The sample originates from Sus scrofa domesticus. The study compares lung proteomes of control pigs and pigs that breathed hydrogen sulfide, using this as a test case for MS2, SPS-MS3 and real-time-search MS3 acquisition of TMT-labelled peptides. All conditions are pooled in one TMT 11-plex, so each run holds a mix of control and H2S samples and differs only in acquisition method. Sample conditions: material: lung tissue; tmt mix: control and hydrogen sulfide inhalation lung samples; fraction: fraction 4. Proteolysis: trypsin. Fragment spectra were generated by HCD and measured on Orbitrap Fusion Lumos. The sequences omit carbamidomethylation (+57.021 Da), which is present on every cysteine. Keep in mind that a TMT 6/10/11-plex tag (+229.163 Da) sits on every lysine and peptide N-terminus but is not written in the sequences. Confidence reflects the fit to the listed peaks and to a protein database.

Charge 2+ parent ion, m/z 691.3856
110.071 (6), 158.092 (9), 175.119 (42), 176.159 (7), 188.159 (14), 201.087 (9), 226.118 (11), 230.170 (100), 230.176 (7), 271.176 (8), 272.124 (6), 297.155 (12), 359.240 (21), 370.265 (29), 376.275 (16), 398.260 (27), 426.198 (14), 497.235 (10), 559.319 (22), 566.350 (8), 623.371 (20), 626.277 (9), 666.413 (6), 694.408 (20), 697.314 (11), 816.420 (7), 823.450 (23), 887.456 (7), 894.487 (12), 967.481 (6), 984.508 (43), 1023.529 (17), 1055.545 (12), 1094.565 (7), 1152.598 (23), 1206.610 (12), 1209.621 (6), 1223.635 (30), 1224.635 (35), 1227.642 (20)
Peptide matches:
  PAPAGAEAEALR	99%
Calculated mass: 1380.7564 Da | Matched intensity: 72% | Cleavages seen: 11 of 11 | Observed mass: 1380.757 Da | Order not fixed by the main ion series: none
Explained peaks: 158.092 y1-NH3+ | 175.119 y1+ | 201.087 internal AE | 226.118 internal PAG | 230.170 intact tag | 271.176 y2-NH3+ | 272.124 internal AEA | 297.155 internal APAG | 359.240 y3+ | 370.265 a2+ | 398.260 b2+ | 426.198 internal PAGAE | 497.235 internal PAGAEA | 559.319 y5+ | 566.350 b4+ | 623.371 b5+ | 666.413 a6+ | 694.408 b6+ | 816.420 y8+ | 823.450 b7+ | 887.456 y9+ | 894.487 b8+ | 967.481 y10-NH3+ | 984.508 y10+ | 1023.529 b9+ | 1055.545 y11+ | 1094.565 b10+